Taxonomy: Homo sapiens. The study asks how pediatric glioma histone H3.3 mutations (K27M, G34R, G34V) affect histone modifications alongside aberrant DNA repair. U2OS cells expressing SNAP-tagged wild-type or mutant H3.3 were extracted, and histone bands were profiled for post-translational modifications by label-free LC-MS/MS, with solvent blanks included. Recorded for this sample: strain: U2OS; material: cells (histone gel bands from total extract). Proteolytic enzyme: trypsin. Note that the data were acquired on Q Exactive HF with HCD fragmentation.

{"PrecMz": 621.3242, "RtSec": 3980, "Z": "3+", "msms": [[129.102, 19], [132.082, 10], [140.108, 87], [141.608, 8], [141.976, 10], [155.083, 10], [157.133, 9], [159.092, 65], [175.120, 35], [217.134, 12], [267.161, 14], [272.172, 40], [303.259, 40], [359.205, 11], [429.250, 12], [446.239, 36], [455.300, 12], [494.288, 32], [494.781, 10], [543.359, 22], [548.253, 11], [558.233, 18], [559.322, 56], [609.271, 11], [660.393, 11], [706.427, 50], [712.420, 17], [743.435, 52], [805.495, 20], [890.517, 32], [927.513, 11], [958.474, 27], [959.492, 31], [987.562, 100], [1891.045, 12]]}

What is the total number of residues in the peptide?
15 residues in total.

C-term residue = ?
R (arginine).

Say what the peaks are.
175.120,y1 +R
272.172,y2 +P
359.205,y3 +S
446.239,y4 +S
559.322,y5 +L
743.435,y6 +K[+56.0262]
890.517,y7 +F
987.562,y8 +P
494.288,y8++
558.233,b5-H2O
429.250,internal PFK[+56.0262]
159.092,immonium W

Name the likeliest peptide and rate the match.
EANNFLWPFK[+56.0262]LSSPR 90%

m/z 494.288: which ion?
The peak at m/z 494.288 comes from y8++, that is, the last 8 residues (PFKLSSPR), charge 2+.

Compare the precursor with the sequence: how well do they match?
Error in ppm: -0.8 (calculated m/z 621.3247).

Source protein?
Large ribosomal subunit protein uL30 (RPL7, P18124), residues 203 to 217.

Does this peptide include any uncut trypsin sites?
Count: 0.